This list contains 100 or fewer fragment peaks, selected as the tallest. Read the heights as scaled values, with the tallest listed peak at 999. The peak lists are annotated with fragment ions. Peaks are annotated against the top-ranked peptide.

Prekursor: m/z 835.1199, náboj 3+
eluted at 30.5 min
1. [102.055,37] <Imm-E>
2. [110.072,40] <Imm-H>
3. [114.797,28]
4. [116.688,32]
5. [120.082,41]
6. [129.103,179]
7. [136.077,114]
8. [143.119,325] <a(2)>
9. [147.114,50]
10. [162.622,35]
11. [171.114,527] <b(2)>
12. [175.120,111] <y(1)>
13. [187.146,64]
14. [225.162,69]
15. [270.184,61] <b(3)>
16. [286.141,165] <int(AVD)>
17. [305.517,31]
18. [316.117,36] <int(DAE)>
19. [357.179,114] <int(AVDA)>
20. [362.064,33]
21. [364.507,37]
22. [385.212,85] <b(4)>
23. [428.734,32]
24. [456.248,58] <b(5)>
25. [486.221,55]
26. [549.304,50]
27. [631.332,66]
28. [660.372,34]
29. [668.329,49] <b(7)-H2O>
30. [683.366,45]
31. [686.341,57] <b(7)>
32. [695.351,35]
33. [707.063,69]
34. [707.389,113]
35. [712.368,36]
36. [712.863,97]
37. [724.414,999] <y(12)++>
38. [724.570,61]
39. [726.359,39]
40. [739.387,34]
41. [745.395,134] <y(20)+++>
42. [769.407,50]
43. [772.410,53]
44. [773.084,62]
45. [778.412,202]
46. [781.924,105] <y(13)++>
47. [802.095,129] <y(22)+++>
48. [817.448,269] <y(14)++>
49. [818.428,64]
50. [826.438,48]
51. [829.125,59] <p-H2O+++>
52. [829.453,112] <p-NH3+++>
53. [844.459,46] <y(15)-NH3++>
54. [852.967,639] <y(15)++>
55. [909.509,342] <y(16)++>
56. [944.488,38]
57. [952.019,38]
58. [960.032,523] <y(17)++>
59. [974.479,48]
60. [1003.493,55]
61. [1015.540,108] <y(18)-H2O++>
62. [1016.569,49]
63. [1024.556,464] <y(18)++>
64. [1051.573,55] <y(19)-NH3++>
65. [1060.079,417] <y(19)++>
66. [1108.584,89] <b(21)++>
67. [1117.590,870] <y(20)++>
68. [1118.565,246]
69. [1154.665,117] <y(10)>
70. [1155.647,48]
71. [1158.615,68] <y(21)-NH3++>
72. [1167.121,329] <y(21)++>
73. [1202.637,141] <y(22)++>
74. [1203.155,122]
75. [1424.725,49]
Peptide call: VAVDAETIAAN[Deamidated]HRPLEQQLASLR
ID confidence: 90%
Chemical formula: C107H179N33O36; Error: +7.5 ppm; Share of listed intensity explained: 74%; Cleavages seen: 14 of 22; Protein match: Transcriptional regulator (C3Y92_17830, A0A4P6HPH3); Neutral mass: 2502.338 Da; Residues the ladder does not order: H12-R13, P14-S21

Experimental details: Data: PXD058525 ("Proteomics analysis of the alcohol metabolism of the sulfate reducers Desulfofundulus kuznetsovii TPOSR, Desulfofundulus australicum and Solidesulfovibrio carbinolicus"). Sample conditions: material: cells; genotype: wild type; treatment: electron donor: methanol; dose: 20 mM; medium: sulfate basal medium with cobalt and vitamin B12; time: mid-exponential phase. The peptides result from digestion with trypsin. Spectra from Orbitrap Exploris 480, fragmentation method HCD.